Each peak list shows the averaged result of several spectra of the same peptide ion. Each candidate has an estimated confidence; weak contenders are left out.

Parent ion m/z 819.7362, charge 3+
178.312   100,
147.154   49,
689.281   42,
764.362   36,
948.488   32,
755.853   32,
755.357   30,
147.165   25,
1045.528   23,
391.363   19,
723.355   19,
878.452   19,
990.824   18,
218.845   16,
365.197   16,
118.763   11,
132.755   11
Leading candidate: HNINVN(+0.98)AIAPGYM(+15.99)ATNNTQQLR
Estimated confidence: very low
Also possible: HNIN(+0.98)VNAIAPGYM(+15.99)ATNNTQQLR, very low; HN(+0.98)INVNAIAPGYM(+15.99)ATNNTQQLR, very low
Peak identities (best match):
b(3): 365.197
y(13)-64^2: 723.355
y(13)^2: 755.357
y(13)^2 M+1: 755.853
b(7): 764.362
b(9): 948.488
b(10): 1045.528

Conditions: The specimen is from Escherichia coli. The experiment used HCD for fragmentation.